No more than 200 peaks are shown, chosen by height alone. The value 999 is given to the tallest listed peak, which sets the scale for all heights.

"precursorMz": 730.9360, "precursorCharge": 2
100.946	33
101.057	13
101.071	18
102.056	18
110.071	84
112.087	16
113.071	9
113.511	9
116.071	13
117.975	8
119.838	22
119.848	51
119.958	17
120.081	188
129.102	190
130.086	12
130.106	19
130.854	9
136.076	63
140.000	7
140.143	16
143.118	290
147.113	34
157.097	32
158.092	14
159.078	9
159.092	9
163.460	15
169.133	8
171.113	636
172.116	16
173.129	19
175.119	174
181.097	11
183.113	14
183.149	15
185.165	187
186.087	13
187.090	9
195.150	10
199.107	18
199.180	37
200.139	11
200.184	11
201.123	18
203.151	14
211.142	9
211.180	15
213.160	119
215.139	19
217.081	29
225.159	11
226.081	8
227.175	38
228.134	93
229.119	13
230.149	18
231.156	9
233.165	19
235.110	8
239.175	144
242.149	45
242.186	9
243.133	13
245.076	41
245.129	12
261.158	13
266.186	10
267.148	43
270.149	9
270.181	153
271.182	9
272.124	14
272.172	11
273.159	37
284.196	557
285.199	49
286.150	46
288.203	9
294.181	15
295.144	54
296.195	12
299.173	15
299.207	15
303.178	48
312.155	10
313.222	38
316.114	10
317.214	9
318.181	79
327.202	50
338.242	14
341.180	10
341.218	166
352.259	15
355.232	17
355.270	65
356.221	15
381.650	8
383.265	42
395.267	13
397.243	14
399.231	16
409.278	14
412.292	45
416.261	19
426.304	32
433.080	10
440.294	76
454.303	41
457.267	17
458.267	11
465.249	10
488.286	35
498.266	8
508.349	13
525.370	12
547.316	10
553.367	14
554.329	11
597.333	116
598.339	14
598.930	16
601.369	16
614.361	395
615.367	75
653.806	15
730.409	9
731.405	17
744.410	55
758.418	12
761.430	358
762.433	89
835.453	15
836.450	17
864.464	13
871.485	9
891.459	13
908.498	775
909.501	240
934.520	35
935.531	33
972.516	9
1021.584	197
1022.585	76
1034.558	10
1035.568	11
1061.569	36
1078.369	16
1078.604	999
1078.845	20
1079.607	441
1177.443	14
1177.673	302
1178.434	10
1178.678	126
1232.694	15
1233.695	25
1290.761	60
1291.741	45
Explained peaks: 175.119: y1, 303.178: y2, 416.261: y3, 614.361: y5, 761.430: y6, 908.498: y7, 1021.584: y8, 1078.604: y9, 1177.673: y10, 1290.761: y11, 171.113: b2, 284.196: b3, 383.265: b4, 553.367: b6, 158.092: y1-NH3, 286.150: y2-NH3, 399.231: y3-NH3, 597.333: y5-NH3, 744.410: y6-NH3, 1061.569: y9-NH3, 266.186: b3-H2O, 143.118: a2, 355.270: a4, 129.102: int VG-CO, 157.097: int VG, 181.097: int PT-H2O, 185.165: int VL-CO, 199.107: int PT, 213.160: int VL, 215.139: int TL, 233.165: int IF-CO, 242.149: int LQ, 245.129: int FP, 261.158: int IF, 267.148: int FF-CO, 270.181: int LVG, 295.144: int FF, 318.181: int GIF, 465.249: int GIFF, 101.071: immonium Q, 112.087: immonium R-NH3, 120.081: immonium F, 130.106: int VG-CO M+1, 172.116: b2 M+1, 271.182: int LVG M+1, 285.199: b3 M+1, 598.339: y5-NH3 M+1, 615.367: y5 M+1, 762.433: y6 M+1, 909.501: y7 M+1, 1022.585: y8 M+1, 1079.607: y9 M+1, 1178.678: y10 M+1
Leading candidate: AVLVGIFFPTLQR
Confidence in the match: 99%
Formula: C71H113N17O16
Theoretical neutral mass: 1459.8551 Da
Intensity explained: 76%
Backbone bonds with an ion: 10 of 12
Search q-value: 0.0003

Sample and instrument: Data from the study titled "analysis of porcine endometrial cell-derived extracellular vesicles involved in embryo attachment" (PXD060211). This one is from Sus scrofa domesticus. Sample details: strain: primary endometrial cells; material: extracellular vesicles from cell culture medium; medium: DMEM without fetal bovine serum. The digestion used trypsin. Instrument of acquisition: Q Exactive.